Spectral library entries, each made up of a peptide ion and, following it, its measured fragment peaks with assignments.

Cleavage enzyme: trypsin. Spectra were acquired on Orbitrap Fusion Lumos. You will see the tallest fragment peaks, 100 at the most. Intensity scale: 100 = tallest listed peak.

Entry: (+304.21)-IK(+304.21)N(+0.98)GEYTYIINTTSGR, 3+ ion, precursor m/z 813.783
BEGIN PEAKS
209.4632 2
226.8219 49
230.1694 13
232.1401 2 [y2]
232.7978 2
243.4418 2
305.2135 10 [intact tag]
310.3448 2
319.1720 3 [y3]
324.6978 2
350.6715 2
388.2878 6
390.3038 6 [a1]
418.2986 18 [b1]
420.2191 4 [y4]
425.8034 11 [b2(2+)]
434.8095 5
451.3191 4
477.1476 3
483.3170 56 [b3(2+)]
520.9590 3
521.2659 8 [y5]
565.3635 5
576.3499 11 [b5(2+)]
618.2836 4 [y6-NH3]
619.4086 5
635.3083 10 [y6]
657.8827 5 [b6(2+)]
686.3910 3
695.4781 5
699.4033 10 [b7-H2O(2+)]
708.4032 13 [b7(2+)]
713.4934 5
748.3916 17 [y7]
766.4376 10
780.9308 7 [b8-H2O(2+)]
781.4323 12 [b8-H2O(2+) M+1]
789.9374 15 [b8(2+)]
799.4384 5
808.1124 8 [p-NH3(3+)]
810.5084 16
846.4794 13 [b9(2+)]
861.4757 10 [y8]
903.5215 4
990.5150 3
991.5311 2
1011.5264 8 [y15(2+)]
1012.0266 14 [y15(2+) M+1]
1024.5389 8 [y9]
1068.0719 3
1081.5624 4
1097.0836 3
1125.5864 10 [y10]
1134.1105 15
1139.6080 17
1140.1085 29
1142.1055 16
1142.6117 51
1143.1121 100
1243.6324 3
1244.6251 3
1288.6466 7 [y11]
1395.3137 2
1418.6740 3
1431.6921 4
1457.7151 3
1469.7784 3
1474.7131 62 [y13]
1509.8059 3
1543.7469 5
1554.7115 2
1572.7417 4
1589.7416 12 [y14]
1867.9006 3
2056.0615 3
2100.0430 3
2113.0859 5
2118.0466 3
2127.1089 4
2129.0869 12
END PEAKS
Estimated confidence: high, 99%

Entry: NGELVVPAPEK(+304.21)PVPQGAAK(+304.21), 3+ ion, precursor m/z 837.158
BEGIN PEAKS
156.0765 10
172.0716 19 [b2]
220.3514 5
226.8215 100
227.2843 5
230.1696 15
235.1184 13
243.3873 7
253.1290 25
258.5276 5
300.1557 12 [int(GEL)]
301.1131 56 [b3]
305.2152 12 [intact tag]
355.1603 12
369.1773 8
379.1597 6
388.2878 20
397.1711 14 [b4-NH3]
414.1977 49 [b4]
420.2414 6
433.2745 8
438.2668 19 [y6(2+)]
451.3182 33 [y1]
468.2445 15
485.2712 11 [a5]
496.2386 18 [b5-NH3]
513.2656 28 [b5]
519.6544 5
522.3549 12 [y2]
577.3536 9
593.3939 7 [y3]
595.3705 14
633.3853 6 [y4-NH3]
633.7174 11
650.4159 17 [y4]
659.4015 19 [int(PEK(+304.21))]
735.4194 5
736.4189 14
745.3951 8
752.4788 9 [y9(2+)]
752.9814 12 [y9(2+) M+1]
778.4791 6 [y5]
819.4894 9
827.4906 26 [int(PAPEK(+304.21))]
855.5278 22 [int(PEK(+304.21)PV)]
865.5228 51 [y11(2+)]
866.0261 77 [y11(2+) M+1]
875.5256 74 [y6]
901.0452 8 [y12(2+)]
901.5423 14 [y12(2+) M+1]
924.4803 8
949.5703 60 [y13(2+)]
950.0703 84 [y13(2+) M+1]
999.1046 10 [y14(2+)]
999.6047 21 [y14(2+) M+1]
1023.6126 23
1071.6393 28 [y8]
1151.6144 9
1152.6123 21
1484.8308 6
1574.9194 6
1575.9216 10
1742.0129 8
1743.0276 11
1744.0192 14
2549.4841 6
END PEAKS
Estimated confidence: high, 99%

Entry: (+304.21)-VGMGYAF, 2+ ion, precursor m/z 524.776
BEGIN PEAKS
120.0804 18 [F immonium]
136.0753 48 [Y immonium]
166.0857 37 [y1]
226.8173 49
226.8324 7
237.1228 10 [y2]
281.6270 3
292.2042 3
295.3919 3
305.2130 6 [intact tag]
339.4681 3
376.2862 8 [a1]
391.5201 3
404.2800 21 [b1]
461.3021 25 [b2]
477.0873 3
537.6381 3
564.3461 6 [a3]
592.3423 22 [b3]
649.3639 100 [b4]
722.3932 4
745.3867 6
784.4297 33 [a5]
812.4257 25 [b5]
986.3776 3
END PEAKS
Estimated confidence: high, 99%

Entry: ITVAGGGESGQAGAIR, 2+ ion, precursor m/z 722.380
BEGIN PEAKS
142.1227 4
171.1131 4 [int(VA)]
173.1282 6 [int(TV-CO)]
175.1186 6 [y1]
187.1437 12 [a2]
197.1284 23 [b2-H2O]
201.1231 4 [int(TV)]
209.7264 2
215.1387 21 [b2]
226.8112 6
226.8272 19
243.3649 2
271.1756 2 [y2-NH3]
272.1608 5 [int(TVA)]
296.1966 29 [b3-H2O]
301.1151 3 [int(GGGE)]
305.2138 3
314.2070 4 [b3]
325.1872 2
354.1409 3
357.2488 2 [a4]
359.2387 2 [y3]
368.1937 3
372.1529 3
385.2427 2 [b4]
407.9822 2
416.2616 9 [y4]
448.9345 2
451.3199 2
476.9825 3
487.2965 10 [y5]
548.3737 20
549.3751 57
556.7769 2 [y13-H2O(2+)]
565.7797 3 [y13(2+)]
615.3575 4 [y6]
672.3781 13 [y7]
672.4395 2
745.2867 3
756.1728 2
759.4092 39 [y8]
888.4528 13 [y9]
945.4744 20 [y10]
1002.4935 31 [y11]
1041.5135 3 [y12-H2O]
1042.4990 5 [y12-NH3]
1059.5161 100 [y12]
1113.5312 2 [y13-NH3]
1130.5524 85 [y13]
1229.6224 22 [y14]
1330.6691 4 [y15]
1351.4825 2
END PEAKS
Estimated confidence: high, 99%

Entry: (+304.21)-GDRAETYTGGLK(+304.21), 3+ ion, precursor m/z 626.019
BEGIN PEAKS
221.0840 7
225.0426 11
226.8245 19
227.0397 5
230.1702 10
239.0945 15
241.0904 6
295.1037 6
296.1993 4
299.0614 9
301.0586 5
305.2143 6 [intact tag]
317.1853 2 [b3(2+)]
344.1914 3 [b4-NH3(2+)]
355.0695 17
359.0295 4
362.2363 2 [b1]
369.1223 2
371.1186 4
374.2402 2
403.2283 4
417.2258 5 [b5(2+)]
429.0889 2
451.3202 24 [y1]
453.7532 2
467.7500 3 [b6(2+)]
477.2633 12 [b2]
535.2831 5
549.2814 4 [b7(2+)]
564.4037 5 [y2]
569.7921 3
577.7952 2
585.8063 2
599.8041 4 [b8(2+)]
611.6780 9
621.4247 8 [y3]
656.8266 9 [b10(2+)]
657.3249 10 [b10(2+) M+1]
678.4467 20 [y4]
687.3730 7 [b4-NH3]
700.3962 5 [y10(2+)]
700.9000 9 [y10(2+) M+1]
713.3685 4 [b11(2+)]
713.8699 5 [b11(2+) M+1]
722.3732 5
722.8738 5
779.4937 11 [y5]
786.4219 5
786.9214 13
824.4442 16
857.9576 28
858.4581 65
860.4618 84
861.4650 100
900.4549 2
909.4063 2
917.4639 7 [b6-NH3]
934.4879 2 [b6]
935.4901 2
942.5569 4 [y6]
999.5972 1
1043.6042 4 [y7]
1069.5587 3 [a7]
1097.5548 3 [b7]
1154.5786 1
1170.6096 3 [a8]
1181.5922 1
1198.6064 2 [b8]
1199.6090 3 [b8 M+1]
1227.6364 2 [a9]
1239.6389 2
1242.6370 4
1243.6680 4
1244.6707 4
1255.6273 2 [b9]
1284.6366 3
1288.6267 3
1312.6503 6 [b10]
1397.7363 10 [a11]
1398.7295 11 [a11 M+1]
1425.7283 6 [b11]
1426.7314 6 [b11 M+1]
1443.7410 5
1483.7380 4
1489.7626 2
1490.7599 4
1492.7595 5
1553.7717 13
1554.7731 23
1561.7905 17
1562.7867 25
1565.7983 21
1566.8038 26
END PEAKS
Estimated confidence: high, 99%